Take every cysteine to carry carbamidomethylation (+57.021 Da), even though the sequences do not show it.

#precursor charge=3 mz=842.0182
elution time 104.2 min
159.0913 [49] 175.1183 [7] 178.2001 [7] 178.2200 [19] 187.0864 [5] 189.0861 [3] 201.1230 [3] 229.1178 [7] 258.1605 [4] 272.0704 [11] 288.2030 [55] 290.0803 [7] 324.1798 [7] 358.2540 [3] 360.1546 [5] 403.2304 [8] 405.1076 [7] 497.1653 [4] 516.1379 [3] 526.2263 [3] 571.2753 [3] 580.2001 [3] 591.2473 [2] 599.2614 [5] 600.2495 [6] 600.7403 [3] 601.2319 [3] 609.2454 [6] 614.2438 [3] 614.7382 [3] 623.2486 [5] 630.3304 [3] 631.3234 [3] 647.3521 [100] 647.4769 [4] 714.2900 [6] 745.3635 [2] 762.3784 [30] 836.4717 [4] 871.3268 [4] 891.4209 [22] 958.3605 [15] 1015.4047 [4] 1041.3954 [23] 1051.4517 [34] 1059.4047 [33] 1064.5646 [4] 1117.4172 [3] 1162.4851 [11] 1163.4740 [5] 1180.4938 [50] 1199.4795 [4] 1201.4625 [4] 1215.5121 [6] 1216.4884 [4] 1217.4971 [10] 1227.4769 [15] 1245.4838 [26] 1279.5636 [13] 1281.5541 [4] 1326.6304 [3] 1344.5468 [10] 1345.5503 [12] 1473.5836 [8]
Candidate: STCIHDEDTWVECEDPFDLR [confident]
Modified residues: only the fixed ones
Formula: C106H154N28O40S2
Calculated mass: 2523.0319 Da
Intensity explained: 84%
Cleavages seen: 14 of 19
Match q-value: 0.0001
Measured neutral mass: 2523.033 Da
Stretches of unproven order: S1-T2, C3-H5, E7-D8, P16-F17
Ion assignments: immonium W (159.0913) | y(1) (175.1183) | b(2) (189.0861) | internal VE-CO (201.1230) | internal VE (229.1178) | internal EC-H2O (272.0704) | y(2) (288.2030) | internal EC (290.0803) | y(5)^2 (324.1798) | internal DPF (360.1546) | y(3) (403.2304) | internal CED (405.1076) | internal HDED (497.1653) | y(8)^2 (526.2263) | b(5) (599.2614) | b(10)-H2O^2 (614.2438) | b(10)^2 (623.2486) | y(5)-NH3 (630.3304) | y(5) (647.3521) | b(6) (714.2900) | y(6) (762.3784) | y(7) (891.4209) | b(8) (958.3605) | b(9)-H2O (1041.3954) | y(8) (1051.4517) | b(9) (1059.4047) | y(9)-H2O (1162.4851) | y(9)-NH3 (1163.4740) | y(9) (1180.4938) | a(10) (1217.4971) | b(10)-H2O (1227.4769) | b(10) (1245.4838) | y(10) (1279.5636) | b(11) (1344.5468) | b(11)+i (1345.5503) | b(12) (1473.5836)

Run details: In terms of species, the sample is from Macaca mulatta. Recorded for this sample: material: depleted plasma; health: cortical injury of primary motor cortex; time: 14 days after injury (before second infusion). Protein digestion was performed with trypsin. Fragment spectra were generated by HCD and measured on Orbitrap Fusion Lumos.